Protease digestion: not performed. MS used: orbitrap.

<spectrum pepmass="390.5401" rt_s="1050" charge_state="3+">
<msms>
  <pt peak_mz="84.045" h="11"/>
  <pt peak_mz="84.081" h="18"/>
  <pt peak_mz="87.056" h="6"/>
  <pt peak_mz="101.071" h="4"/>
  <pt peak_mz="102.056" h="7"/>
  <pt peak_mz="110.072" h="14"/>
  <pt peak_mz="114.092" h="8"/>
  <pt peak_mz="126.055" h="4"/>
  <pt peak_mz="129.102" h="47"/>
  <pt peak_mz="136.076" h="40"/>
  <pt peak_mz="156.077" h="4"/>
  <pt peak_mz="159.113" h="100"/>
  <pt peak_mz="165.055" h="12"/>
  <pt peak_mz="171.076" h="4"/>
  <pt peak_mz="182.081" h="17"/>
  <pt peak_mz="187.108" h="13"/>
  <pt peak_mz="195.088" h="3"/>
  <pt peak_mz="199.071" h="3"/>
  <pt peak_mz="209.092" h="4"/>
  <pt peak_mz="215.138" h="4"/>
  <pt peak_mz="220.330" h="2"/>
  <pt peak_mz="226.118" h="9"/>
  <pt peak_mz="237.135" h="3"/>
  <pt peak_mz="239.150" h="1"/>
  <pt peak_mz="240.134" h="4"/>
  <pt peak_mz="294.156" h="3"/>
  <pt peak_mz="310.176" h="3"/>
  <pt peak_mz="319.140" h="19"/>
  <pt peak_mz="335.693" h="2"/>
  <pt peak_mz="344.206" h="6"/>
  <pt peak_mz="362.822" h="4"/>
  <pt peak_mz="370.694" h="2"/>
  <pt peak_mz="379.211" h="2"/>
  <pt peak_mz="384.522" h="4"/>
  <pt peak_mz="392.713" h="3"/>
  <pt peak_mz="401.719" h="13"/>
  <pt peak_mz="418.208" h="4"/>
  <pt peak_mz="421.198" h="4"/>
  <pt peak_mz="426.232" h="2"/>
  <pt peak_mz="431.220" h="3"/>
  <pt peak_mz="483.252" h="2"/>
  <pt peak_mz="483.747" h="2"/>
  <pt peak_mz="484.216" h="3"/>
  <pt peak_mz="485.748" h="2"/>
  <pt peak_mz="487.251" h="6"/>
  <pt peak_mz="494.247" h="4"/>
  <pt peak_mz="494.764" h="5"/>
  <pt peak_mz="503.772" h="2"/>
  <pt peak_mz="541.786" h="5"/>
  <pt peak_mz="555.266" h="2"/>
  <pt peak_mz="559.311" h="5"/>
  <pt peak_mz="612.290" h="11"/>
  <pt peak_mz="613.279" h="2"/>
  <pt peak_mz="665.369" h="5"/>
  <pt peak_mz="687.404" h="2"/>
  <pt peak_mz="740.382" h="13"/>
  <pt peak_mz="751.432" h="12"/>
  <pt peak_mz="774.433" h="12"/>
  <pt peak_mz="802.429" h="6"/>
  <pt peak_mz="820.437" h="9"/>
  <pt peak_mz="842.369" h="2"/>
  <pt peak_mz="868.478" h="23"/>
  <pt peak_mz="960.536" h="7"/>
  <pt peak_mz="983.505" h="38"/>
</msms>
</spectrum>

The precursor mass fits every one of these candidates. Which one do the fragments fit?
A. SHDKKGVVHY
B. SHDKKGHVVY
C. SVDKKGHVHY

Choice C, SVDKKGHVHY. Compare the matched b and y ions: 5 for A, 3 for B and 12 for C.

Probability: 99%
What each peak is: 182.081 (y1) | 319.140 (y2) | 418.208 (y3) | 555.266 (y4) | 612.290 (y5) | 740.382 (y6) | 370.694 (y6^2) | 868.478 (y7) | 983.505 (y8) | 541.786 (y9^2) | 187.108 (b2) | 494.764 (b9^2) | 426.232 (y7-17^2) | 483.252 (y8-18^2) | 483.747 (y8-17^2) | 159.113 (a2) | 195.088 (int GH) | 237.135 (int HV) | 294.156 (int GHV) | 84.081 (immonium K-17) | 110.072 (immonium H) | 136.076 (immonium Y)